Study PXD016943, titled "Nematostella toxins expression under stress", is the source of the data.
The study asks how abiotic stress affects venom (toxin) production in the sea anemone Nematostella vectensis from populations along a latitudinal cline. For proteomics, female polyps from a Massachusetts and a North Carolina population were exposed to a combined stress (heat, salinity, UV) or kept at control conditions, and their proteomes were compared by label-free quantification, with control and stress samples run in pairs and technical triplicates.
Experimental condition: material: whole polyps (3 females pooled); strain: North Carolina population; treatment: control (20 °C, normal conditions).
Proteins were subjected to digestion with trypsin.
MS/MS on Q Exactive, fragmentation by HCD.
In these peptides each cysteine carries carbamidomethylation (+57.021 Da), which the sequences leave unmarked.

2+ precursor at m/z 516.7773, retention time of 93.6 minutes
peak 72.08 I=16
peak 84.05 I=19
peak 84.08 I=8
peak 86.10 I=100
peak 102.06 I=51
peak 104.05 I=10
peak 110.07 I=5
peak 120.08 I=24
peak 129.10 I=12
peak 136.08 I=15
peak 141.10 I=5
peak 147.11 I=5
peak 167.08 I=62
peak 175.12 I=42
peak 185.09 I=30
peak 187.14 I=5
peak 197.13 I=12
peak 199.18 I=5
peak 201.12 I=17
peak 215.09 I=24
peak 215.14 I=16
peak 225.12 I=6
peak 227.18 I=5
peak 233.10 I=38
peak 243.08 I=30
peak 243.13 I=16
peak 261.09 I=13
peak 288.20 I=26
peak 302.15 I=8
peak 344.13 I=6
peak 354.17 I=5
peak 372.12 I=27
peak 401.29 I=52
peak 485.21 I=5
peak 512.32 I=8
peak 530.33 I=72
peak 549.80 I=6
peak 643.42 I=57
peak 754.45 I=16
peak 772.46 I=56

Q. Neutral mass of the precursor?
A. The neutral mass is 1031.540 Da, from (m/z − 1.00728) × 2.

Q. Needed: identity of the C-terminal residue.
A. Arginine (R).

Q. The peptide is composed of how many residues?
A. Residues: 8.

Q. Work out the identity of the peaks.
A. {"175.12": "y1+", "288.20": "y2+", "401.29": "y3+", "530.33": "y4+", "643.42": "y5+", "772.46": "y6+", "261.09": "b2+", "512.32": "y4-H2O+", "754.45": "y6-H2O+", "243.08": "b2-H2O+", "372.12": "b3-H2O+", "485.21": "b4-H2O+", "102.06": "a1+", "233.10": "a2+", "199.18": "int LI-CO", "215.14": "int EL-CO", "225.12": "int EL-H2O", "227.18": "int LI", "243.13": "int EL", "84.05": "imm E-H2O", "86.10": "imm L/I", "104.05": "imm M"}

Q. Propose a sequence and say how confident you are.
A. EMELELIR - firm, 99%

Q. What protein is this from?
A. Dipeptidyl peptidase 2 (NEMVEDRAFT_v1g84126, A7RK54), residues 435 to 442.

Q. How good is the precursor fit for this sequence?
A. The calculated m/z comes out at 516.7733, for an error of +7.7 ppm.